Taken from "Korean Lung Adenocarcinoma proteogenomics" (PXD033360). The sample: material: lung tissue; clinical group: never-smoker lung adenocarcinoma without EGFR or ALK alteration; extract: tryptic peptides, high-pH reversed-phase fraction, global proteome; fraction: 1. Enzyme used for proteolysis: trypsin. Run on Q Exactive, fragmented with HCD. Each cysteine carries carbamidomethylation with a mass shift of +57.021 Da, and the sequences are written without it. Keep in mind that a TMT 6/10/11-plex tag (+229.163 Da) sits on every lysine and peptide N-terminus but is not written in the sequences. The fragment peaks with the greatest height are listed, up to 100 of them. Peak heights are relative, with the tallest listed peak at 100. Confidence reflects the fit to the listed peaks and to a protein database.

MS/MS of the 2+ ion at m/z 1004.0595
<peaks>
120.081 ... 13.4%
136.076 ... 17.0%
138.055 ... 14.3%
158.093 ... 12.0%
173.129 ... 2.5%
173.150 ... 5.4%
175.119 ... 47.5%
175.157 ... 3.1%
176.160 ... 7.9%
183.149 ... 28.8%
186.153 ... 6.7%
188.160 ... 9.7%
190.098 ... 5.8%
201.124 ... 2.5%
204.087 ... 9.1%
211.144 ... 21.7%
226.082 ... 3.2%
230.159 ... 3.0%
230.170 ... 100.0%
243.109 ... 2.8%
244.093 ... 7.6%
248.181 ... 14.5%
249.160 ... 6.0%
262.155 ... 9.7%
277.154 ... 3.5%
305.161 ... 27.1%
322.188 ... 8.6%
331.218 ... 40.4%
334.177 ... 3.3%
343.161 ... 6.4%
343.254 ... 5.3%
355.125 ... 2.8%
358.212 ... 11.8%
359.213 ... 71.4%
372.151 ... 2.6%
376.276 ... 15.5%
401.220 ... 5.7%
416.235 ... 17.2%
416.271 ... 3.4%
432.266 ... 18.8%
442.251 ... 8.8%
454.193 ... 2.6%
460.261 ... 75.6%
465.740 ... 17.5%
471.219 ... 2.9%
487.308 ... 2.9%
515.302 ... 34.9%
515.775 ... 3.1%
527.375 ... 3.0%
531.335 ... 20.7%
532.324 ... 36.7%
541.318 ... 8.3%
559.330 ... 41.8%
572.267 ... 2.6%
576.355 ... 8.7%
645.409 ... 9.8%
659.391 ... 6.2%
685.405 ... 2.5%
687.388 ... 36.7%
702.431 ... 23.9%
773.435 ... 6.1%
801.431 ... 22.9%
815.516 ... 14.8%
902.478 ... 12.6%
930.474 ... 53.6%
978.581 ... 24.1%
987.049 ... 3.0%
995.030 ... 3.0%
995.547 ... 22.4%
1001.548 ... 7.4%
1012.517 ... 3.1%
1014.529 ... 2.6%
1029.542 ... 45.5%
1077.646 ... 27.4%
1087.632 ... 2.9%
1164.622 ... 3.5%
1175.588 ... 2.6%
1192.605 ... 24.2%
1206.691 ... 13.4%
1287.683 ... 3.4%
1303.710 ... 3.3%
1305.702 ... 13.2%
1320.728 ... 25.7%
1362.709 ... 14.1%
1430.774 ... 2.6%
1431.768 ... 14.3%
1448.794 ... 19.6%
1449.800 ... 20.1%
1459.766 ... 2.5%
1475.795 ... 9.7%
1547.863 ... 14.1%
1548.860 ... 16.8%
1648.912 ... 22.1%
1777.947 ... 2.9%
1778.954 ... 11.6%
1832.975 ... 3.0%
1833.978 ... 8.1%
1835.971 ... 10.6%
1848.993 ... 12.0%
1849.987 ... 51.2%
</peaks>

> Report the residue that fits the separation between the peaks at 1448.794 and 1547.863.
The interval measures 99.069 and matches valine (V), residue mass 99.068.

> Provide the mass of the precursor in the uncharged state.
The value is 2006.104 Da, the product of (m/z − 1.00728) and 2.

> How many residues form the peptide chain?
15 residues long.

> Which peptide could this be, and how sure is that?
ETVQNEVYLGLPIFR
How sure: 99%
Alternative assignments: none found

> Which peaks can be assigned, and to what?
- 175.119: y1
- 322.188: y2
- 532.324: y4
- 645.409: y5
- 702.431: y6
- 815.516: y7
- 978.581: y8
- 1077.646: y9
- 1206.691: y10
- 1320.728: y11
- 1448.794: y12
- 1547.863: y13
- 1648.912: y14
- 359.213: b1
- 460.261: b2
- 559.330: b3
- 687.388: b4
- 801.431: b5
- 930.474: b6
- 1029.542: b7
- 1192.605: b8
- 1362.709: b10
- 1475.795: b11
- 158.093: y1-17
- 305.161: y2-17
- 515.302: y4-17
- 685.405: y6-17
- 1303.710: y11-17
- 1430.774: y12-18
- 1431.768: y12-17
- 442.251: b2-18
- 541.318: b3-18
- 1012.517: b7-17
- 1175.588: b8-17
- 1287.683: b9-18
- 331.218: a1
- 432.266: a2
- 531.335: a3
- 659.391: a4
- 773.435: a5
- 902.478: a6
- 1001.548: a7
- 995.547: precursor-17^2
- 173.129: int(TV-28)
- 183.149: int(LP-28)
- 201.124: int(TV)
- 211.144: int(LP)
- 226.082: int(NE-18)
- 243.109: int(QN)
- 244.093: int(NE)
- 249.160: int(YL-28)
- 277.154: int(YL)
- 334.177: int(YLG)
- 343.161: int(NEV)
- 358.212: int(PIF)
- 372.151: int(QNE)
- 471.219: int(VQNE)
- 120.081: immonium F
- 136.076: immonium Y
- 230.170: tag ion
- 1449.800: y12 13C
- 1548.860: y13 13C

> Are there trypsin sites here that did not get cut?
None were missed.

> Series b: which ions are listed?
b1, b2, b3, b4, b5, b6, b7, b8, b10 and b11.

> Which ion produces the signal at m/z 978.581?
The peak at m/z 978.581 is the ion y8, which here means the last 8 residues (YLGLPIFR), charge 1+.